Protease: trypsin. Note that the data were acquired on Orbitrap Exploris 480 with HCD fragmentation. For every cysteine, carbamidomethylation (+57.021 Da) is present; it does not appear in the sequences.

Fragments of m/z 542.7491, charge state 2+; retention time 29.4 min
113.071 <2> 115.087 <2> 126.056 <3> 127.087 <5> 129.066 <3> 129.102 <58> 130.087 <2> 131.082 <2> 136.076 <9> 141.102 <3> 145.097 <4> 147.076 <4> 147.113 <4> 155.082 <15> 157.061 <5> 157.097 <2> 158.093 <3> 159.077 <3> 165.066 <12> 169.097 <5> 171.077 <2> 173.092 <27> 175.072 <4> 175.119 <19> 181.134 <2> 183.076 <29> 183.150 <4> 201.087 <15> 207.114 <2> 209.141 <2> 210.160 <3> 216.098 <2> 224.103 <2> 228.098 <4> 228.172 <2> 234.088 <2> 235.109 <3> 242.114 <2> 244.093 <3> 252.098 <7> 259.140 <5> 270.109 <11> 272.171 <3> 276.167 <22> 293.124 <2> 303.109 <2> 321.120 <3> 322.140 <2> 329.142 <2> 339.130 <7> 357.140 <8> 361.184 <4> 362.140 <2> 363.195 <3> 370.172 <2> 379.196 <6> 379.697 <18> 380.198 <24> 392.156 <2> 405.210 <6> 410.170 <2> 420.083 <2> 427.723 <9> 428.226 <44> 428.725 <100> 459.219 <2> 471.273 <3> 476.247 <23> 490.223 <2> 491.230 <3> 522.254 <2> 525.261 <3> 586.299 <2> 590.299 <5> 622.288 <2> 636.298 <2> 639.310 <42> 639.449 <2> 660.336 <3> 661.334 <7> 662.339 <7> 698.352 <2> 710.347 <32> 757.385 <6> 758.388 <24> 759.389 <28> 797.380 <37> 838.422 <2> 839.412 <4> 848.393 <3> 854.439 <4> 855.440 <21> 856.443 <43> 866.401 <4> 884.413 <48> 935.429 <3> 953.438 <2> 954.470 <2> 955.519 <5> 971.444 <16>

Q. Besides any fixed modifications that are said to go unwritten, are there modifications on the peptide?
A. The answer is yes: acetylation on the N-terminus.

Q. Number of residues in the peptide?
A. A total of 10 residues.

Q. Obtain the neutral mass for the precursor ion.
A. (m/z − 1.00728) × 2 = 1083.484 Da.

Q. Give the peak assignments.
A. 175.12 [y_1] | 276.17 [y_2] | 405.21 [y_3] | 476.25 [y_4] | 639.31 [y_5] | 710.35 [y_6] | 797.38 [y_7] | 884.41 [y_8] | 971.44 [y_9] | 201.09 [b_2] | 158.09 [y_1-NH3] | 259.14 [y_2-NH3] | 459.22 [y_4-NH3] | 622.29 [y_5-NH3] | 866.40 [y_8-H2O] | 953.44 [y_9-H2O] | 183.08 [b_2-H2O] | 270.11 [b_3-H2O] | 357.14 [b_4-H2O] | 173.09 [a_2] | 322.14 [SAY internal] | 136.08 [immonium Y]

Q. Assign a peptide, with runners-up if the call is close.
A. (+42.01)-ASSSAYAETR
Estimated probability: 85%
Competing matches: something unlisted (15%)